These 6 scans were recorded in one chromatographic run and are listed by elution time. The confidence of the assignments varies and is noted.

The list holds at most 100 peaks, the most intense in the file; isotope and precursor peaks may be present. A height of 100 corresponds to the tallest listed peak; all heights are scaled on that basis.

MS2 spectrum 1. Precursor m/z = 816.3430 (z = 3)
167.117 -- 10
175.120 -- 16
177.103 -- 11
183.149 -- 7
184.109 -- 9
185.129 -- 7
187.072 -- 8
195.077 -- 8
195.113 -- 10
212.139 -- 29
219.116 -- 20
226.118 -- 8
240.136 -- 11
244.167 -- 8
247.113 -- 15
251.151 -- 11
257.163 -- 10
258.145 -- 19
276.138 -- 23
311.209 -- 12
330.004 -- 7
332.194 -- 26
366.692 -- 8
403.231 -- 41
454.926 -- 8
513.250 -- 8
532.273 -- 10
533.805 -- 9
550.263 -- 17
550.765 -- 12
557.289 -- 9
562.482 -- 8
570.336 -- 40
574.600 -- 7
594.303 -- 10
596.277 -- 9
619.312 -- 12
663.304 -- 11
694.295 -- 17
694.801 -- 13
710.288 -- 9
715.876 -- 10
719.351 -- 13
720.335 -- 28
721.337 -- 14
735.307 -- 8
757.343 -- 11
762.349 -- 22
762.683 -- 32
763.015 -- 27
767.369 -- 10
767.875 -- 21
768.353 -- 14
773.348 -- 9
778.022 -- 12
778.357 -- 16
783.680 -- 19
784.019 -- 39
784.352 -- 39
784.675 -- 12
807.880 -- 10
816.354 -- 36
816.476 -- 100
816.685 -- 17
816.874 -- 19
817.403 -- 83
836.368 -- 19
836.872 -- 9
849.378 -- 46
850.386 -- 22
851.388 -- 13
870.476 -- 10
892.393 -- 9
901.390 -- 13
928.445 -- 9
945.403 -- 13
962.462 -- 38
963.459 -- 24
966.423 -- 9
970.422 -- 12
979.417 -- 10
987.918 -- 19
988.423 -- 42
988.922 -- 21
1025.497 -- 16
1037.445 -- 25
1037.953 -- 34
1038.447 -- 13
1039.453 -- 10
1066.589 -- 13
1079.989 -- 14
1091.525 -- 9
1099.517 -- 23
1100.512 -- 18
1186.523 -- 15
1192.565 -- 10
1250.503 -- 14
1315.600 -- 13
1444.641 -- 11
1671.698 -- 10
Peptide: KM(ox)VSSEGS(ph)TESEHLEGMEAGQK - moderate, 75% or KM(ox)VSS(ph)EGSTESEHLEGMEAGQK - very weak, 10% or KM(ox)VS(ph)SEGSTESEHLEGMEAGQK - very weak, 5% or KM(ox)VSSEGST(ph)ESEHLEGMEAGQK - very weak, 5%
The doubt is over which residue is modified.
Peak labels under the best match: 212.139 [b2-CH4SO], 257.163 [y2-H2O], 258.145 [y2-NH3], 276.138 [b2], 311.209 [b3-CH4SO], 332.194 [y3], 403.231 [y4], 532.273 [y5], 550.263 [y10²⁺], 550.765 [y10²⁺ 13C], 694.295 [b13-H3PO4²⁺], 694.801 [b13-H3PO4²⁺ 13C], 720.335 [y7], 721.337 [y7 13C], 773.348 [y14²⁺], 783.680 [precursor-H3PO4³⁺], 784.019 [precursor-H3PO4³⁺ 13C], 784.352 [precursor-H3PO4³⁺ 13C2], 836.368 [y16-H3PO4²⁺], 836.872 [y16-H3PO4²⁺ 13C], 849.378 [y8], 850.386 [y8 13C], 851.388 [y8 13C2], 962.462 [y9], 963.459 [y9 13C], 987.918 [y19-H3PO4²⁺], 988.423 [y19-H3PO4²⁺ 13C], 988.922 [y19-H3PO4²⁺ 13C2], 1037.445 [y20-H3PO4²⁺], 1037.953 [y20-H3PO4²⁺ 13C], 1038.447 [y20-H3PO4²⁺ 13C2], 1099.517 [y10], 1100.512 [y10 13C], 1315.600 [y12], 1444.641 [y13]

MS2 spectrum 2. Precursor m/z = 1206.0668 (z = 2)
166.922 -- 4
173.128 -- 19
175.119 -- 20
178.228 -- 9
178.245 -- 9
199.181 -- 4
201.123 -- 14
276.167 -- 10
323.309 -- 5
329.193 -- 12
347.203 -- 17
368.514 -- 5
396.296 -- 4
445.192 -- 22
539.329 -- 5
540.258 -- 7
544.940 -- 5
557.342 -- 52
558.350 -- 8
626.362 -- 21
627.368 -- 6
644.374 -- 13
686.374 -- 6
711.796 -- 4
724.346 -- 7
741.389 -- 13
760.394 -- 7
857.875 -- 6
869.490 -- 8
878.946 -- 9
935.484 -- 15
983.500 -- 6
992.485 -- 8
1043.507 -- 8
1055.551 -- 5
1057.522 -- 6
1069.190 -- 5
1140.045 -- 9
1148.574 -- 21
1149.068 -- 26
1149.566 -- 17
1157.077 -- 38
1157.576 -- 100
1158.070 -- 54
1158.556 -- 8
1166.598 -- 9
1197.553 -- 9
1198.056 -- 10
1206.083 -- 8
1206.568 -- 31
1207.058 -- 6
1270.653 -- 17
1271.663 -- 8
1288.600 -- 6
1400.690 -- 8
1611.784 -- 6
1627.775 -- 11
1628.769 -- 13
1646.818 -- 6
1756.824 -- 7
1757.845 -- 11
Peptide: TVEDLKNNESQWKDS(ph)PLATR - very strong, 99%
Peak labels: 173.128 [a2], 175.119 [y1], 201.123 [b2], 276.167 [y2], 329.193 [y3-H2O], 347.203 [y3], 445.192 [b4], 539.329 [y5-H2O], 557.342 [y5], 558.350 [y5 13C], 626.362 [y6-H3PO4], 627.368 [y6-H3PO4 13C], 686.374 [b6], 724.346 [y6], 741.389 [y7-H3PO4], 869.490 [y8-H3PO4], 1043.507 [b9], 1157.077 [precursor-H3PO4²⁺], 1157.576 [precursor-H3PO4²⁺ 13C], 1158.070 [precursor-H3PO4²⁺ 13C2], 1197.553 [precursor-NH3²⁺], 1198.056 [precursor-NH3²⁺ 13C], 1270.653 [y11-H3PO4], 1271.663 [y11-H3PO4 13C], 1627.775 [y14-H3PO4], 1628.769 [y14-H3PO4 13C], 1756.824 [b15-H3PO4]

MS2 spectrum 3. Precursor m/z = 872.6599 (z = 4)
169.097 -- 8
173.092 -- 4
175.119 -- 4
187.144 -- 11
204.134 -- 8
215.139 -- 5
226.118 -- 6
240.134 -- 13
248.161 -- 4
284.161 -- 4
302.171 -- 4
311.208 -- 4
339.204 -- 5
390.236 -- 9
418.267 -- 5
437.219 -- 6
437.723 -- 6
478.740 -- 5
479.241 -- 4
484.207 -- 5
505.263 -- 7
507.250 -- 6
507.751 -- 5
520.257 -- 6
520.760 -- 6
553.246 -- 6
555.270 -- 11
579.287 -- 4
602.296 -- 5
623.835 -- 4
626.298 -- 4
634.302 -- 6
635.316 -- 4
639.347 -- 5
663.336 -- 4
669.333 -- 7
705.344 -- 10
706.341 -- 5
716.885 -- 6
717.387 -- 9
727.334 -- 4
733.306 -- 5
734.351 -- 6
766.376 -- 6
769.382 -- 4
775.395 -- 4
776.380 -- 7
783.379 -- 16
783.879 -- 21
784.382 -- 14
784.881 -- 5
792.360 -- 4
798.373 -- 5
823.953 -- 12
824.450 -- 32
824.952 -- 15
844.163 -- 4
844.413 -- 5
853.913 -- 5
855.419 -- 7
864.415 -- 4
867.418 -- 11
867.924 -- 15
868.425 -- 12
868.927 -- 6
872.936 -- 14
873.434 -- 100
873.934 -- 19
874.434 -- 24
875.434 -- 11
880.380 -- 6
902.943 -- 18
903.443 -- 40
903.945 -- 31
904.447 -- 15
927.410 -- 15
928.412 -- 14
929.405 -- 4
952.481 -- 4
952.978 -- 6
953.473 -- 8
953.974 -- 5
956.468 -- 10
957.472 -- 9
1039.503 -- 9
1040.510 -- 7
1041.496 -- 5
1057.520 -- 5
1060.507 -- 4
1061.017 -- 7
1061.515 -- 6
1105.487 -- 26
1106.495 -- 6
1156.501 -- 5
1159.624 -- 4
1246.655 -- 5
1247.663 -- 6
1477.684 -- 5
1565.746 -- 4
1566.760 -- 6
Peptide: AEDGPAKEEPKQADVPAAVTDAAATT(ph)PAAEDAATK - very strong, 98%
Peak labels: 173.092 [a2], 226.118 [int. GPA], 240.134 [int. PAA], 248.161 [y2], 302.171 [y3-NH3], 339.204 [int. VPAA], 390.236 [y4], 437.219 [y9²⁺], 437.723 [y9²⁺ 13C], 478.740 [y10-H3PO4²⁺], 479.241 [y10-H3PO4²⁺ 13C], 484.207 [int. PAAED], 505.263 [y5], 602.296 [b18³⁺], 634.302 [y6], 635.316 [b19³⁺], 639.347 [int. PKQADV], 705.344 [y7], 706.341 [y7 13C], 733.306 [y15-H2O²⁺], 776.380 [y8], 783.379 [b15²⁺], 783.879 [b15²⁺ 13C], 784.382 [b15²⁺ 13C2], 784.881 [b15²⁺ 13C3], 798.373 [b8], 855.419 [y9-H2O], 864.415 [y19-H3PO4²⁺], 867.418 [b17²⁺], 867.924 [b17²⁺ 13C], 868.425 [b17²⁺ 13C2], 868.927 [b17²⁺ 13C3], 902.943 [b18²⁺], 927.410 [b9], 928.412 [b9 13C], 952.481 [b19²⁺], 952.978 [b19²⁺ 13C], 953.473 [b19²⁺ 13C2], 953.974 [b19²⁺ 13C3], 956.468 [y10-H3PO4], 957.472 [y10-H3PO4 13C], 1057.520 [y11-H3PO4], 1060.507 [b21²⁺], 1061.017 [b21²⁺ 13C], 1061.515 [b21²⁺ 13C2], 1565.746 [b15], 1566.760 [b15 13C]

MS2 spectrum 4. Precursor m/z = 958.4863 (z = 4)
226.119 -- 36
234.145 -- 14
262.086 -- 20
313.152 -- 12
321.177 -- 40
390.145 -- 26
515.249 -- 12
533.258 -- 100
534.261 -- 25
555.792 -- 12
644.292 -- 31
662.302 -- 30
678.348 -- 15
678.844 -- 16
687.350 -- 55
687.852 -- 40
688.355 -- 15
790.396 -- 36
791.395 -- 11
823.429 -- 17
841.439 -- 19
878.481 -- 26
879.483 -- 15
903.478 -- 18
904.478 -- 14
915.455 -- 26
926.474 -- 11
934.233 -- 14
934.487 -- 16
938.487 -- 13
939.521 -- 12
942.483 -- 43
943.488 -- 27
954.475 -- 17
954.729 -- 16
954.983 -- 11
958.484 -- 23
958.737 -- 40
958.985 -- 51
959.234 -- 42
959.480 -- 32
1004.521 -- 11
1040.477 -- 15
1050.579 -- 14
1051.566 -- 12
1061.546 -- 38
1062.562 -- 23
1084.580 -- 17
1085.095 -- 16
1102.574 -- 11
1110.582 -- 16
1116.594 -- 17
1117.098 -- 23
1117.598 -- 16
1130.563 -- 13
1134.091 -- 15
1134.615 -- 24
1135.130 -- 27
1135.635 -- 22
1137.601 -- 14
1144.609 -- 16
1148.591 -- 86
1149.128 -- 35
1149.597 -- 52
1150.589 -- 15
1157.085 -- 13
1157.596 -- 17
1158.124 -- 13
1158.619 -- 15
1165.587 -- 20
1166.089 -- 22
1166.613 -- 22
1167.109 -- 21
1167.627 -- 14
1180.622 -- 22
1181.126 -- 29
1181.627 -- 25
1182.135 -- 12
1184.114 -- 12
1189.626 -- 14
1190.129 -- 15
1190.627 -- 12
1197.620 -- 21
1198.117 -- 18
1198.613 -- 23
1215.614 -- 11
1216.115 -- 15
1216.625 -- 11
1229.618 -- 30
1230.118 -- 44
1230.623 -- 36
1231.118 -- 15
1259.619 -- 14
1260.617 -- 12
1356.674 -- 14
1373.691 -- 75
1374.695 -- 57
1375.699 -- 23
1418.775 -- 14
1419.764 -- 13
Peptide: M(ox)NQLLS(ph)RTPALSPQRPLTTQQPQSGTLKEPDSSK - weak, 60% or M(ox)NQLLSRT(ph)PALSPQRPLTTQQPQSGTLKEPDSSK - very weak, 35%
The doubt is over which residue is modified.
Peak labels under the best match: 226.119 [int. PQ], 234.145 [y2], 262.086 [b2], 313.152 [int. SPQ], 321.177 [y3], 390.145 [b3], 515.249 [y5-H2O], 533.258 [y5], 534.261 [y5 13C], 555.792 [b10-H3PO4²⁺], 644.292 [y6-H2O], 662.302 [y6], 678.348 [y13-H2O²⁺], 678.844 [y13-NH3²⁺], 687.350 [y13²⁺], 687.852 [y13²⁺ 13C], 688.355 [y13²⁺ 13C2], 790.396 [y7], 791.395 [y7 13C], 841.439 [b7-H3PO4], 903.478 [y8], 904.478 [y8 13C], 942.483 [b8-H3PO4], 943.488 [b8-H3PO4 13C], 958.484 [precursor⁴⁺], 958.737 [precursor⁴⁺ 13C], 958.985 [precursor⁴⁺ 13C2], 959.234 [precursor⁴⁺ 13C3], 1004.521 [y9], 1061.546 [y10], 1110.582 [b10-H3PO4], 1116.594 [b20-H3PO4²⁺], 1117.098 [b20-H3PO4²⁺ 13C], 1117.598 [b20-H3PO4²⁺ 13C2], 1130.563 [y11-H2O], 1148.591 [y11], 1149.597 [y11 13C], 1157.085 [b20-NH3²⁺], 1157.596 [b20-NH3²⁺ 13C], 1165.587 [b20²⁺], 1166.089 [b20²⁺ 13C], 1180.622 [b21-H3PO4²⁺], 1181.126 [b21-H3PO4²⁺ 13C], 1181.627 [b21-H3PO4²⁺ 13C2], 1182.135 [b21-H3PO4²⁺ 13C3], 1229.618 [b21²⁺], 1230.118 [b21²⁺ 13C], 1230.623 [b21²⁺ 13C2], 1231.118 [b21²⁺ 13C3], 1259.619 [y12-NH3], 1260.617 [y12-NH3 13C], 1356.674 [y13-NH3], 1373.691 [y13], 1374.695 [y13 13C], 1375.699 [y13 13C2]

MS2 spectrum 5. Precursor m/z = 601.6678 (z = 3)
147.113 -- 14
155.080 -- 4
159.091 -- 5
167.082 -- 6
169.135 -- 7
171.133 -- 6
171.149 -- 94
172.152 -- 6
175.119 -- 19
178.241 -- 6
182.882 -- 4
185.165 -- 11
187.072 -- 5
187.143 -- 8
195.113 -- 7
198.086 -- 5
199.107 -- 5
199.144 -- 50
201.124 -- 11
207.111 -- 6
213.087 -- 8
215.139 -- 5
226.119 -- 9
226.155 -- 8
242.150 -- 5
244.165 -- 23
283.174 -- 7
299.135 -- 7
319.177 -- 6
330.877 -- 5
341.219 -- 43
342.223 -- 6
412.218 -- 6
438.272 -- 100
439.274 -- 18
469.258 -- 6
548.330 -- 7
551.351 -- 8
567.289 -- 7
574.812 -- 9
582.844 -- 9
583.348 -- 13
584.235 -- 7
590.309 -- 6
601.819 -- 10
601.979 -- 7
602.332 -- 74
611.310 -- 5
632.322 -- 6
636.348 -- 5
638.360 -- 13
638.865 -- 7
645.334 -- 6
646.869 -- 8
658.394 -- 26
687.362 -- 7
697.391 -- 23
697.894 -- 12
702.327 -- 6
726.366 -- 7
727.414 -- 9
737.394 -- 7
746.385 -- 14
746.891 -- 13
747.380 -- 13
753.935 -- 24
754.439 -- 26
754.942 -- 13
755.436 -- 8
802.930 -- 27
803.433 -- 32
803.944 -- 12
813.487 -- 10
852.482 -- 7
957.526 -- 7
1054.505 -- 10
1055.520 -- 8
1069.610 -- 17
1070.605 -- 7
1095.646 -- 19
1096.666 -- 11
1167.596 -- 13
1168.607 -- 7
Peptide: VVITQS(ph)PGKYVLPPPK - very strong, 99%
Peak labels: 147.113 [y1], 155.080 [int. PG], 171.149 [a2], 172.152 [a2 13C], 187.143 [int. IT-CO], 195.113 [int. PP], 199.144 [b2], 215.139 [int. IT], 226.155 [y2-H2O], 244.165 [y2], 283.174 [int. PGK], 341.219 [y3], 342.223 [y3 13C], 438.272 [y4], 439.274 [y4 13C], 548.330 [y10²⁺], 551.351 [y5], 582.844 [y11-H3PO4²⁺], 583.348 [y11-H3PO4²⁺ 13C], 646.869 [y12-H3PO4²⁺], 658.394 [int. PGKYVL], 697.391 [y13-H3PO4²⁺], 697.894 [y13-H3PO4²⁺ 13C], 746.385 [y13²⁺], 746.891 [y13²⁺ 13C], 753.935 [y14-H3PO4²⁺], 754.439 [y14-H3PO4²⁺ 13C], 754.942 [y14-H3PO4²⁺ 13C2], 802.930 [y14²⁺], 803.433 [y14²⁺ 13C], 813.487 [y7], 1095.646 [y10]

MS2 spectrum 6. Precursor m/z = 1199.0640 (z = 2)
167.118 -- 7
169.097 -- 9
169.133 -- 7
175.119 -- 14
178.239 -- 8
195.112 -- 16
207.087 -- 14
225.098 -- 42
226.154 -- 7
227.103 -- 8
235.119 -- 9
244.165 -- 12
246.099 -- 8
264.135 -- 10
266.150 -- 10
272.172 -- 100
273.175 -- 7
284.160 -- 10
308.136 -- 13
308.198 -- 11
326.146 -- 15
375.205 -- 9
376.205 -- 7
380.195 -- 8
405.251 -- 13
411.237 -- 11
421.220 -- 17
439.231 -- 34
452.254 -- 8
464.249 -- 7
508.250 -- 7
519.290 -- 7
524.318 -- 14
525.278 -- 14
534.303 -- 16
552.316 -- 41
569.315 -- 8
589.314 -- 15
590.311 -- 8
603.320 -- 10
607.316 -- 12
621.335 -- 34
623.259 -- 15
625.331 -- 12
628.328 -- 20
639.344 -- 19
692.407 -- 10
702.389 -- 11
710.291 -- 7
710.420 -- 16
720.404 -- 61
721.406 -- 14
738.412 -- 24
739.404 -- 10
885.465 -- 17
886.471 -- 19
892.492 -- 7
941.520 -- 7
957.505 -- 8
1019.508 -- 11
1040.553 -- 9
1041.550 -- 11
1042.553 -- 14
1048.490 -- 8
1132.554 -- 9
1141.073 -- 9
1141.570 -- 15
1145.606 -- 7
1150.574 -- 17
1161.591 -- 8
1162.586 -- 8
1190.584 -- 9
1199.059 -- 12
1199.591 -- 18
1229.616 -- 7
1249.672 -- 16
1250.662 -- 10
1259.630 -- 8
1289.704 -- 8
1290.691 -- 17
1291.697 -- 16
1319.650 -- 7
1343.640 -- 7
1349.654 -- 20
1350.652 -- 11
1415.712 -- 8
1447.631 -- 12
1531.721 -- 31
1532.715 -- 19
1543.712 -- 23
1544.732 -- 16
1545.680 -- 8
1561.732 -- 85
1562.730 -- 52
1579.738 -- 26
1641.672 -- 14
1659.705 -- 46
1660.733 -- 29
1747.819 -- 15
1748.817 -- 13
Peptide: HSTLLSVPDSTLASMFSPSS(ph)PR - strong, 95%
Peak labels: 175.119 [y1], 207.087 [b2-H2O], 225.098 [b2], 266.150 [int. SVP-H2O], 272.172 [y2], 273.175 [y2 13C], 284.160 [int. SVP], 308.136 [b3-H2O], 326.146 [b3], 411.237 [a4], 421.220 [b4-H2O], 439.231 [b4], 524.318 [a5], 525.278 [y5-H3PO4], 534.303 [b5-H2O], 552.316 [b5], 621.335 [b6-H2O], 623.259 [y5], 639.344 [b6], 710.291 [y6], 710.420 [a7], 720.404 [b7-H2O], 721.406 [b7-H2O 13C], 738.412 [b7], 1019.508 [b10-H2O], 1048.490 [y10-H3PO4], 1199.059 [precursor²⁺], 1349.654 [y13-H3PO4], 1350.652 [y13-H3PO4 13C], 1447.631 [y13], 1561.732 [y15-H3PO4], 1562.730 [y15-H3PO4 13C], 1659.705 [y15], 1747.819 [y17-H3PO4], 1748.817 [y17-H3PO4 13C]

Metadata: The specimen is from Mus musculus. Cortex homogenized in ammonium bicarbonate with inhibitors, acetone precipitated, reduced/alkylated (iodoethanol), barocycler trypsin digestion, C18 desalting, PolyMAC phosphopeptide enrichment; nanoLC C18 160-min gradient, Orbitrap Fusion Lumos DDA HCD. Conditions of this sample: strain: C57; material: sensorimotor cortex homogenate; treatment: monomeric alpha-synuclein (control); time: 3 months post-injection; extract: phosphopeptide enrichment (PolyMAC). Cleaved with trypsin. Instrument used: Orbitrap Fusion Lumos. Fragmentation used: HCD.